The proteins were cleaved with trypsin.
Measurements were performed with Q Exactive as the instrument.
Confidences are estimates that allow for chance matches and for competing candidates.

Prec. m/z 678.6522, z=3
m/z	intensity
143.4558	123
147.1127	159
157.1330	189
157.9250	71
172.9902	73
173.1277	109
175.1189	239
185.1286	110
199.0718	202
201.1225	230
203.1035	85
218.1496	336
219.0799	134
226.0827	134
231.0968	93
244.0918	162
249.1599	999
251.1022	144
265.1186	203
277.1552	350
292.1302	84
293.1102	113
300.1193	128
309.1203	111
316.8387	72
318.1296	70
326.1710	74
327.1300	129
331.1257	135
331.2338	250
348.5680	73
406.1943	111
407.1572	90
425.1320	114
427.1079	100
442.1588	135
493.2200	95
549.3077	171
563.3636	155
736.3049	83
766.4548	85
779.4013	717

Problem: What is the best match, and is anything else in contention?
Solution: YIESQDYQDITESMLAK (confidence 99%)

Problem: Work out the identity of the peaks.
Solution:
- 147.1127: y1
- 218.1496: y2
- 331.2338: y3
- 549.3077: y5
- 779.4013: y7
- 277.1552: b2
- 406.1943: b3
- 493.2200: b4
- 736.3049: b6
- 201.1225: y2-NH3
- 249.1599: a2
- 157.1330: int. LA-CO
- 185.1286: int. LA
- 203.1035: int. TE-CO
- 219.0799: int. SM
- 231.0968: int. TE
- 244.0918: int. QD
- 292.1302: int. YQ
- 300.1193: int. TES-H2O
- 318.1296: int. TES
- 331.1257: int. SQD
- 407.1572: int. QDY

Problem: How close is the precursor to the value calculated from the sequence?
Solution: Calculated m/z 678.6506 implies an error of +2.4 ppm.

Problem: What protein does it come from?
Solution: Tetratricopeptide (TPR) repeat family protein (BG04_2590, A0A0B6A8Q8), residues 813 to 829.